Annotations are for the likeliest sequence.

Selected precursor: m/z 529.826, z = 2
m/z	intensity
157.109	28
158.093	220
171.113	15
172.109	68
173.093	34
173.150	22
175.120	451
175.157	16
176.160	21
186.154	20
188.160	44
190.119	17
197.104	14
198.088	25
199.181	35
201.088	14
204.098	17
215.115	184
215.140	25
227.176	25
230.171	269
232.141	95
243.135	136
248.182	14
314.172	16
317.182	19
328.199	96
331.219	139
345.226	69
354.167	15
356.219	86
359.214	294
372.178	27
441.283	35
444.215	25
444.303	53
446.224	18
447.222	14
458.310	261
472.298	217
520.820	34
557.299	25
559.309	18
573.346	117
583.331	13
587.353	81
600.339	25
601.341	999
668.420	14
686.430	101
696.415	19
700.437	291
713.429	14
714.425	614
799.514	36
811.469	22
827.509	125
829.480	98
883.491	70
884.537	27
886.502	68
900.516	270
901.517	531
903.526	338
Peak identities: [(175.120, "y1 +R"), (232.141, "y2 +G"), (345.226, "y3 +L"), (458.310, "y4 +L"), (587.353, "y5 +E"), (700.437, "y6 +L"), (359.214, "b1 +(tmt)-E"), (472.298, "b2 +L"), (601.341, "b3 +E"), (714.425, "b4 +L"), (827.509, "b5 +L"), (884.537, "b6 +G"), (157.109, "y1-18"), (158.093, "y1-17"), (215.115, "y2-17"), (328.199, "y3-17"), (441.283, "y4-17"), (583.331, "b3-18"), (696.415, "b4-18"), (331.219, "a1"), (444.303, "a2"), (573.346, "a3"), (686.430, "a4"), (799.514, "a5"), (520.820, "prec-18^2+"), (171.113, "int(LG)"), (199.181, "int(LL-28)"), (215.140, "int(LE-28)"), (227.176, "int(LL)"), (243.135, "int(LE)"), (356.219, "int(LEL)"), (230.171, "tag ion")]
Assignment: (tmt)-ELELLGR
How sure: high
Elemental formula: C44[13C]4H84N11[15N]O14
Matched intensity: 73%
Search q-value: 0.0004
Residues whose order the peaks leave open: none

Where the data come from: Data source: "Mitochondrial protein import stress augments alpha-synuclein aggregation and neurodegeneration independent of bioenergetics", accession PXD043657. The biological material was derived from Mus musculus. The sample: material: spinal cord, Triton X-100 insoluble fraction; extract: 0.5% Triton X-100 insoluble fraction. Enzyme: trypsin. Acquired on Orbitrap Fusion Lumos.